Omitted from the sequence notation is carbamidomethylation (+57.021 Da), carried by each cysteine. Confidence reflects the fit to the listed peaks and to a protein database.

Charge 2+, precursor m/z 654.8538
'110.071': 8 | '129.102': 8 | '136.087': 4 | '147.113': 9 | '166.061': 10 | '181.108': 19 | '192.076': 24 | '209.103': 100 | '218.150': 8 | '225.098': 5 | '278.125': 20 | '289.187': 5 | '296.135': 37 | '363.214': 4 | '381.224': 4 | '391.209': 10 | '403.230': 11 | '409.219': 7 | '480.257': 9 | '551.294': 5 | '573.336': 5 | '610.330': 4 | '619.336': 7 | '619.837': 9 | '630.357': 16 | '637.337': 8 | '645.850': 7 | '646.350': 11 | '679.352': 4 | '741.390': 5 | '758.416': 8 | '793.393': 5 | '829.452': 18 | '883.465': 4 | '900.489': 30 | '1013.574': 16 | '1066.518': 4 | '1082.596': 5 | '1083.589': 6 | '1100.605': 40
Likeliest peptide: AHSIAAQGGINAAK
P(correct): 99%
Close rivals: n/a
PTMs: none | Elemental formula: C55H93N19O18 | Monoisotopic mass: 1307.6946 Da | Precursor mass error: -1.2 ppm | Matched intensity: 90% | Backbone bonds with an ion: 13 of 13 | From protein: succinate dehydrogenase (sdhA, A0A0S3UKA6) | Protein positions: 73-86 | Species: Prevotella intermedia | Precursor neutral mass: 1307.693 Da | Residues the ladder does not order: none
Assignments: 110.071: imm. H; 129.102: y1-H2O; 147.113: y1; 181.108: a2; 209.103: b2; 218.150: y2; 225.098: internal HS; 278.125: b3-H2O; 289.187: y3; 296.135: b3; 381.224: a4; 391.209: b4-H2O; 403.230: y4; 409.219: b4; 480.257: b5; 551.294: b6; 573.336: y6; 610.330: y13-H2O^2; 619.336: y13^2; 619.837: y13^2 iso1; 630.357: y7; 645.850: precursor-H2O^2; 646.350: precursor-H2O^2 iso1; 679.352: b7; 741.390: y8-NH3; 758.416: y8; 793.393: b9; 829.452: y9; 883.465: y10-NH3; 900.489: y10; 1013.574: y11; 1082.596: y12-H2O; 1083.589: y12-NH3; 1100.605: y12

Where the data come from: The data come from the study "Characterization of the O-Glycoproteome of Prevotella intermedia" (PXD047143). Sampled organism(s): Prevotella intermedia ATCC 25611 = DSM 20706. Sample conditions: strain: ATCC 25611. Proteins were cut into peptides with trypsin. The measurements were made on Orbitrap Fusion Lumos.